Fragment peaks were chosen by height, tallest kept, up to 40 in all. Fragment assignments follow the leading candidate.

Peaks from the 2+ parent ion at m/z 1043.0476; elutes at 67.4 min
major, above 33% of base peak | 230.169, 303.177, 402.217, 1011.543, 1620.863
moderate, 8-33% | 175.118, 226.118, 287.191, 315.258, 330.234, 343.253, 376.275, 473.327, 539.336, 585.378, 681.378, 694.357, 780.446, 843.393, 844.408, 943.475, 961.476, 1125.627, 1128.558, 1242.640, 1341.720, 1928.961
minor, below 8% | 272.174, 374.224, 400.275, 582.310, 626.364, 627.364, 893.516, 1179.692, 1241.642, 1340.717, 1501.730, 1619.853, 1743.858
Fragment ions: y1 (175.118) | internal PGA (226.118) | cleaved tag (230.169) | b1 (287.191) | y2 (303.177) | a2 (374.224) | b2 (402.217) | b4-CH4SO (582.310) | b5-CH4SO (681.378) | b6-CH4SO (780.446) | y8 (843.393) | b9-H2O (1125.627) | y11 (1128.558) | y12 (1241.642) | y13 (1340.717) | y13 iso1 (1341.720)
Sequence: (+229.16)-GDPM(+15.99)VVLSVVPGAAEDQR
ID confidence: 0.90
Error: +1.5 ppm
Cleavages seen: 8 of 17
Measured neutral mass: 2084.081 Da
Order taken from the database: P3-V5, S8-V10, P11-D16

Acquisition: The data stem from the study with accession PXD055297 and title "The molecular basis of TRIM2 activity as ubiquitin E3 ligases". The study's record names Homo sapiens and Mus musculus. Recorded for this sample: method: TMT isobaric labelling, high pH reversed-phase fractionation, nanoLC-MS/MS DDA; fraction: fraction 10. Digested with trypsin. Peptides were fragmented with HCD.